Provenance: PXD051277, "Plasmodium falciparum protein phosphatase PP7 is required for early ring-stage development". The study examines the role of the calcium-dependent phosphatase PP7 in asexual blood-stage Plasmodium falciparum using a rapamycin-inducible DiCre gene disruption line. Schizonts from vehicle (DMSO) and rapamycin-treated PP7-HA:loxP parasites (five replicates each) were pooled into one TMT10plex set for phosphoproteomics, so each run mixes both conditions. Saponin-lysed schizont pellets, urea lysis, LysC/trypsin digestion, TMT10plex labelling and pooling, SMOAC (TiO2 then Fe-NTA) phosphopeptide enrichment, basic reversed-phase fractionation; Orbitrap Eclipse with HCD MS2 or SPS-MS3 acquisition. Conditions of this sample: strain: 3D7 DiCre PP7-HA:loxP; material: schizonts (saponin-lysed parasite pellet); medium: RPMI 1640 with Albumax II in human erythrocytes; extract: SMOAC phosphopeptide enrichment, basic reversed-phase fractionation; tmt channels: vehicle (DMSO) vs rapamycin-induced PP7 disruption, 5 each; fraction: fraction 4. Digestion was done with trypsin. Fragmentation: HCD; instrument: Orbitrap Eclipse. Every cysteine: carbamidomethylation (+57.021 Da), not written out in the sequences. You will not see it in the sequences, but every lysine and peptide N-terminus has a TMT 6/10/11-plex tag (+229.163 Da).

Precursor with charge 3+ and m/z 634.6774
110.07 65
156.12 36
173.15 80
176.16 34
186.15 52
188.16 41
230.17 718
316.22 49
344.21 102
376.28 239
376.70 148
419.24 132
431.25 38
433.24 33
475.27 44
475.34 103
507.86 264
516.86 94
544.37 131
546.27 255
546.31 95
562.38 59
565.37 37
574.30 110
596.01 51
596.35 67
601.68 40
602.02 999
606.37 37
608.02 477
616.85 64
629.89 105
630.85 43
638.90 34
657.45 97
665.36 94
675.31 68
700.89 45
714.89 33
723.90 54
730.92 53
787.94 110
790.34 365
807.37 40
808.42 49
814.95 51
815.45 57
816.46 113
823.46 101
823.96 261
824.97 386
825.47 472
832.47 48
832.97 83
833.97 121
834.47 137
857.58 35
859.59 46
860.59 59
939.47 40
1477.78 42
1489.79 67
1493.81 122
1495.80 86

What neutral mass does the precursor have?
Neutral mass = 3 × (m/z − 1.00728) = 1901.010 Da.

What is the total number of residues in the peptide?
Length: 10 residues.

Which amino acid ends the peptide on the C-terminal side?
Lysine, symbol K.

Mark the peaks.
230.17 [whole tag], 316.22 [a1], 344.21 [b1], 376.28 [y1], 431.25 [b2], 475.34 [y2], 507.86 [y5-H3PO4^2+], 544.37 [y3-H3PO4], 546.27 [b3], 565.37 [y6-H3PO4^2+], 574.30 [b6^2+], 602.02 [prec-H3PO4^3+], 629.89 [y7-H3PO4^2+], 630.85 [b7^2+], 657.45 [y4-H3PO4], 665.36 [b8-H3PO4^2+], 675.31 [b4], 714.89 [b9-H3PO4^2+], 730.92 [y9-H3PO4^2+], 790.34 [b5]

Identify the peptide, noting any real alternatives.
NSDEDKIS[Phospho]VK [almost certain, 99%]